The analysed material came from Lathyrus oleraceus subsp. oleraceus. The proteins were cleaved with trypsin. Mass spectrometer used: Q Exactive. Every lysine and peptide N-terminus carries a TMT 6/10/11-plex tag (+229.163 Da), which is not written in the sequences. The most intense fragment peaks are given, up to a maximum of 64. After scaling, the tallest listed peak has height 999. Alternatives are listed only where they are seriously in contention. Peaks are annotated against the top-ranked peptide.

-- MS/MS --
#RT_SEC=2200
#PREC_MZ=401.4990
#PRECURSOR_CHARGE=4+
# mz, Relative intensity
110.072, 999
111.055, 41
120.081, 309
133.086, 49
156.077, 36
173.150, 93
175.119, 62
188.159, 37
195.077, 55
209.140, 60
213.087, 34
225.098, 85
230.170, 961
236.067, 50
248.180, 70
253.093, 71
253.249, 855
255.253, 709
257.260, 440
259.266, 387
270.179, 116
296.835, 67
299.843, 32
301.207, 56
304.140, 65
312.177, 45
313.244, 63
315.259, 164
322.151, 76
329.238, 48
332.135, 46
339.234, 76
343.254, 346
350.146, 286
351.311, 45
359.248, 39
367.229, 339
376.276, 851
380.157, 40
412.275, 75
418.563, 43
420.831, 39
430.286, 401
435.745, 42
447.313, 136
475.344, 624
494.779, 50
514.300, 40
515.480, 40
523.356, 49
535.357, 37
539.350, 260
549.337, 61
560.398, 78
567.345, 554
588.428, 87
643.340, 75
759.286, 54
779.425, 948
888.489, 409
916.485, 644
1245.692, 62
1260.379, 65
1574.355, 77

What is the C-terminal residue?
Lysine, K.

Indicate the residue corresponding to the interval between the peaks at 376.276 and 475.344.
Observed difference: 99.068. Matching residue: valine (V). Residue mass: 99.068.

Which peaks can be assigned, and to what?
y(1) +K: 376.28
y(2) +V: 475.34
y(3) +L: 588.43
b(1) +L: 343.25
b(2) +S: 430.29
b(3) +H: 567.35
b(5) +PD: 779.43
b(6) +H: 916.49
y(1)-NH3: 359.25
b(2)-H2O: 412.28
b(3)-H2O: 549.34
a(1): 315.26
a(3): 539.35
a(6): 888.49
internal PD: 213.09
internal SH: 225.10
internal DH: 253.09
internal SHP-H2O: 304.14
internal SHP: 322.15
internal HPD: 350.15
imm H: 110.07
cleaved tag: 230.17

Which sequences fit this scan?
LSHPDHVLVK (secure)